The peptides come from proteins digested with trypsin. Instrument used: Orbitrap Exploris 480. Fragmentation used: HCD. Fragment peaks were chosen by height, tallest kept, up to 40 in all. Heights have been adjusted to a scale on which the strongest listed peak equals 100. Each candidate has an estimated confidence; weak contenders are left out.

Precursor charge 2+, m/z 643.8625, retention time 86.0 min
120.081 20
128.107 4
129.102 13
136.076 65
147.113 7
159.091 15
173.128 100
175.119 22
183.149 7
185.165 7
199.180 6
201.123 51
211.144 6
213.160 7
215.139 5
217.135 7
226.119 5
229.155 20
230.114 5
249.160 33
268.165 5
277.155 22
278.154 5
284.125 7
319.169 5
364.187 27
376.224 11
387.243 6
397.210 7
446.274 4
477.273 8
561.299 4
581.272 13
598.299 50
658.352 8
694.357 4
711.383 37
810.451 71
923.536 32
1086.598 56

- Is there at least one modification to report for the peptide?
  No, there is none to report.

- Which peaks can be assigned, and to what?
  175.119: y1
598.299: y4
711.383: y5
810.451: y6
923.536: y7
1086.598: y8
201.123: b2
364.187: b3
477.273: b4
581.272: y4-NH3
694.357: y5-NH3
173.128: a2
183.149: int. LP-CO
185.165: int. IV-CO
211.144: int. LP
213.160: int. IV
249.160: int. YI-CO
277.155: int. YI
376.224: int. VYI
136.076: Y immonium

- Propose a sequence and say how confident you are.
  TVYIVLPYYR [near certain, 99%]

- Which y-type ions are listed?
  y1, y4, y5, y6, y7 and y8.

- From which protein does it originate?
  non-specific serine/threonine protein kinase (ENV7, A0ABP0BCT8, Sporothrix eucalyptigena), residues 119 to 128; it is shared, with other genes numbering 1.